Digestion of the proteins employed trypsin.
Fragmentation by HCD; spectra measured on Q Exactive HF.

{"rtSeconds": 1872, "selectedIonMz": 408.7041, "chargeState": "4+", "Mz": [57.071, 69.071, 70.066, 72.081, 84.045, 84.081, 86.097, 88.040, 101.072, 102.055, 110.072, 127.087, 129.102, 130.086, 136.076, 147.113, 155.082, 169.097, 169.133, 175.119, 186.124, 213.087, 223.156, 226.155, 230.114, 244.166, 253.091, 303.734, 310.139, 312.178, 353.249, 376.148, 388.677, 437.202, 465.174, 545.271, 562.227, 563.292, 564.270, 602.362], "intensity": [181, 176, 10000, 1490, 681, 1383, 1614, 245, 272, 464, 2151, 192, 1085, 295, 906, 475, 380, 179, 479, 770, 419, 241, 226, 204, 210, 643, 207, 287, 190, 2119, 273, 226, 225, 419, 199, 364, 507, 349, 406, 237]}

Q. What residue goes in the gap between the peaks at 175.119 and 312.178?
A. A residue mass of 137.059, that of histidine (H), matches the observed gap of 137.059.

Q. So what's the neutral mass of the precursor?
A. Applying (m/z − 1.00728) × 4 yields 1630.787 Da.

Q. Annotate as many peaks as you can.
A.
ion	m/z
imm. P	70.066
imm. V	72.081
imm. Q-NH3	84.045
imm. L/I	86.097
imm. D	88.040
a1	101.072
imm. H	110.072
int GP-CO	127.087
imm. Y	136.076
int GP	155.082
y1	175.119
b2-NH3	213.087
b2	230.114
int DH	253.091
int PPD	310.139
y2	312.178
b3-NH3	376.148
y6++	388.677
y7++	437.202
int PDHD	465.174
b5-H2O	545.271
int PPDHD	562.227
b5	563.292
y4	564.270

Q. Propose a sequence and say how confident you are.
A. QTYIGPVPPDHDHR
Conf.: 99%

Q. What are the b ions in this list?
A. b2 and b5.

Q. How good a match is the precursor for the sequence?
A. Calc. m/z 408.7036, error +1.3 ppm.